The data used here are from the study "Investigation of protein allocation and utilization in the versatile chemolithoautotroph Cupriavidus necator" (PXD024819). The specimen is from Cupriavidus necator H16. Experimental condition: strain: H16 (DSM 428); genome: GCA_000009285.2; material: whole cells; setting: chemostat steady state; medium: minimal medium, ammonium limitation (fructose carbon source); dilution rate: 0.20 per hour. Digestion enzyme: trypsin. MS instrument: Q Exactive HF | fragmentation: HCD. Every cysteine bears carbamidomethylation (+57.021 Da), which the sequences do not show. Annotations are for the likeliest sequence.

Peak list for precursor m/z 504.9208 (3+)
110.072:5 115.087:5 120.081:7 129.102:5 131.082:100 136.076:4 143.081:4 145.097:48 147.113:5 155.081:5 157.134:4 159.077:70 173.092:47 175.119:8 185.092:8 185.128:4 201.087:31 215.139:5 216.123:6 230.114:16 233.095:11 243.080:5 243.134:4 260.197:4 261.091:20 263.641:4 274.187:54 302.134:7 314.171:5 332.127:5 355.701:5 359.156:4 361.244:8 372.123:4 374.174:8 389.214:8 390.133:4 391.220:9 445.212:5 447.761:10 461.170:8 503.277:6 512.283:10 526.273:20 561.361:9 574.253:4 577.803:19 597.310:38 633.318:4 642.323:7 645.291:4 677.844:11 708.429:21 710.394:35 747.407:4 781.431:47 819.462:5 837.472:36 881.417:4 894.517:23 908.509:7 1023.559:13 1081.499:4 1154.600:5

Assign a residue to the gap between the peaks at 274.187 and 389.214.
Between the peaks lies a gap of 115.027, matching aspartate (D), for which the residue mass is 115.027.

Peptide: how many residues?
Its length is 14 residues.

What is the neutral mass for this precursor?
1511.741 Da, which is the difference m/z − 1.00728 multiplied by 3.

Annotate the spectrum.
175.119 -> y1 +R, 274.187 -> y2 +V, 389.214 -> y3 +D, 526.273 -> y4 +H, 263.641 -> y4 2+, 597.310 -> y5 +A, 710.394 -> y6 +L, 355.701 -> y6 2+, 781.431 -> y7 +A, 391.220 -> y7 2+, 894.517 -> y8 +L, 447.761 -> y8 2+, 1023.559 -> y9 +E, 512.283 -> y9 2+, 1154.600 -> y10 +M, 577.803 -> y10 2+, 642.323 -> y11 2+ +E, 677.844 -> y12 2+ +A, 159.077 -> b2 +SA, 230.114 -> b3 +A, 359.156 -> b4 +E, 503.277 -> y9-H2O 2+, 633.318 -> y11-H2O 2+, 131.082 -> a2, 115.087 -> int(AA-CO), 143.081 -> int(AA), 157.134 -> int(LA-CO), 185.128 -> int(LA), 201.087 -> int(AE), 215.139 -> int(EL-CO), 233.095 -> int(EM-CO), 243.080 -> int(EM-H2O), 243.134 -> int(EL), 261.091 -> int(EM), 314.171 -> int(ELA), 332.127 -> int(AEM), 372.123 -> int(EME-H2O), 374.174 -> int(MEL), 390.133 -> int(EME), 445.212 -> int(MELA), 461.170 -> int(AEME), 110.072 -> Imm-H

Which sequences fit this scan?
SAAEMELALAHDVR
Probability: 99%
Another precursor seems to contribute: TAEFTVTLK (2+), giving 147.113 -> y1, 173.092 -> b2, 260.197 -> y2, 302.134 -> b3, 361.244 -> y3, 561.361 -> y5, 708.429 -> y6, 837.472 -> y7, 908.509 -> y8